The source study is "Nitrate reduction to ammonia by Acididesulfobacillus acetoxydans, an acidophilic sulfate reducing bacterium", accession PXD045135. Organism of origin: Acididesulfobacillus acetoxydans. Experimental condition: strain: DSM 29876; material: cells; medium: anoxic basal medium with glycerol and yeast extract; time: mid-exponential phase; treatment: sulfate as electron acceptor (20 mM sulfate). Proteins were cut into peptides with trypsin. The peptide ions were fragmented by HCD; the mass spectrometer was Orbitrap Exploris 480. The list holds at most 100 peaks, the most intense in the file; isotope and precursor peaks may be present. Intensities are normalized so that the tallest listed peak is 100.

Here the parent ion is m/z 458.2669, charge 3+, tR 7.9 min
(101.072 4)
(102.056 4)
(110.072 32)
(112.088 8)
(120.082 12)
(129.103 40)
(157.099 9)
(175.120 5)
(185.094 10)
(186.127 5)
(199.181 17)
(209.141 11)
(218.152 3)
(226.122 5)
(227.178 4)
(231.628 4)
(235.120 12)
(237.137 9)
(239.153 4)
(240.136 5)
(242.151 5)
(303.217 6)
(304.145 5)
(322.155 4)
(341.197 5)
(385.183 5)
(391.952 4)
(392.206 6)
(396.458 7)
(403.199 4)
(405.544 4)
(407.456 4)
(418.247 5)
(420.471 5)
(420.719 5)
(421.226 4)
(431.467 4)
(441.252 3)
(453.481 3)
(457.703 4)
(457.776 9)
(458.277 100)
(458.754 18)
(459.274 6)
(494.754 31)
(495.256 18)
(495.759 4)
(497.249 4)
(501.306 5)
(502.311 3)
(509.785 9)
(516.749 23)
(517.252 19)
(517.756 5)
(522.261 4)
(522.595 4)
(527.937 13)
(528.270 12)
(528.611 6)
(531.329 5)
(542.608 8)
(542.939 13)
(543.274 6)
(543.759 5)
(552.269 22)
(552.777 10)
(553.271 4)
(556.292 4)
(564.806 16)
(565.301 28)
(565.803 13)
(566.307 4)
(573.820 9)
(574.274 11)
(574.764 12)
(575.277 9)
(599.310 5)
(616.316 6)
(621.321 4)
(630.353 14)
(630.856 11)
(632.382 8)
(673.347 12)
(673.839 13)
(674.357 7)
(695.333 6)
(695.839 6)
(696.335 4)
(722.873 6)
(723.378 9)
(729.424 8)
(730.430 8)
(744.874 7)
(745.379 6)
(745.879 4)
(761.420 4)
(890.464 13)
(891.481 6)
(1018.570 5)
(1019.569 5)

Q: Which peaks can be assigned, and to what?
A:
| m/z | ion |
|---|---|
| 101.072 | immonium Q |
| 102.056 | immonium E |
| 112.088 | immonium R-NH3 |
| 129.103 | y1-H2O |
| 199.181 | a2 |
| 227.178 | b2 |
| 303.217 | y2 |
| 418.247 | y3 |
| 509.785 | y8²⁺ |
| 531.329 | y4 |
| 564.806 | y9-H2O²⁺ |
| 565.301 | y9-NH3²⁺ |
| 565.803 | y9-NH3²⁺ isotope |
| 566.307 | y9-NH3²⁺ 2nd isotope |
| 573.820 | y9²⁺ |
| 630.353 | y10²⁺ |
| 630.856 | y10²⁺ isotope |
| 632.382 | y5 |
| 761.420 | y6 |
| 890.464 | y7 |
| 1018.570 | y8 |
| 1019.569 | y8 isotope |

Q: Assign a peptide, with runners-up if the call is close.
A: LLQKEETLDRK
How sure: 99%

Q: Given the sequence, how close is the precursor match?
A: By calculation the m/z is 458.2647, which means an error of +4.9 ppm.

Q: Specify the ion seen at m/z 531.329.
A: The m/z 531.329 peak is y4, meaning the last 4 residues (LDRK), charge 1+.